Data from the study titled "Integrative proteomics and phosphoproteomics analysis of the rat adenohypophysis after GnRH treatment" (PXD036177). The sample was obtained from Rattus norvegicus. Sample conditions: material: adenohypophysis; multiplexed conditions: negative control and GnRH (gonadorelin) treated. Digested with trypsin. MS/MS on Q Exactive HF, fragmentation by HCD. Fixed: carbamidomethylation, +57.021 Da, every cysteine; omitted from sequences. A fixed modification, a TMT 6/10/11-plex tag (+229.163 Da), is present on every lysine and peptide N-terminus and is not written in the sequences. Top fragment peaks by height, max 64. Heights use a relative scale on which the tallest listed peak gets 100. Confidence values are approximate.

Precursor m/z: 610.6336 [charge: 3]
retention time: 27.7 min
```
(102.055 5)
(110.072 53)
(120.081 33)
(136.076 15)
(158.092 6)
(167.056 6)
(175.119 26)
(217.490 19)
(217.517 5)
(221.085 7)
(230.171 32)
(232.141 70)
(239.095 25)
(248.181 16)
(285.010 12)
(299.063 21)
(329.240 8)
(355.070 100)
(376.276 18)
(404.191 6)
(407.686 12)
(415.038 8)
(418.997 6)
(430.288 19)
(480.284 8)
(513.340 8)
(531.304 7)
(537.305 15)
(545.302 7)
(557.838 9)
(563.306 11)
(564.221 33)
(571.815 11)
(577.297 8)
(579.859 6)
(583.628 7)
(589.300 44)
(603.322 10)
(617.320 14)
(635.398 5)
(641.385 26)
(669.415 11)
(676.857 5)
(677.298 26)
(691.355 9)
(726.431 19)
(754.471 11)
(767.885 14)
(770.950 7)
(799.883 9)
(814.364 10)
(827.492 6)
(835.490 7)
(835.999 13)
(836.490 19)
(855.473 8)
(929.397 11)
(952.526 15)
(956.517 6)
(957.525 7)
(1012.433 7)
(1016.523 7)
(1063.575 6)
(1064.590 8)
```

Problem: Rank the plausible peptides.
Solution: VTPNLM[+15.9949]DHLCGN[+0.9840]GR (firm)

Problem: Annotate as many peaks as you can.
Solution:
ion	m/z
y(1)	175.119
y(2)	232.141
y(4)	404.191
y(5)	564.221
y(6)	677.298
y(7)	814.364
y(7)++	407.686
y(8)	929.397
b(1)	329.240
b(2)	430.288
b(4)	641.385
b(5)	754.471
b(7)	1016.523
b(8)++	577.297
b(12)++	799.883
y(1)-NH3	158.092
y(9)-CH4SO	1012.433
b(7)-CH4SO	952.526
precursor-CH4SO+++	589.300
immonium H	110.072
intact tag	230.171

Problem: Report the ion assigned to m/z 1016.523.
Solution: Peak m/z 1016.523 -> b(7): the first 7 residues (VTPNLMD), charge 1+.

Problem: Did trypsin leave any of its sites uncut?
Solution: The peptide contains none.

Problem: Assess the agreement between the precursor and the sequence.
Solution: Computed m/z 610.6327, giving +1.5 ppm error.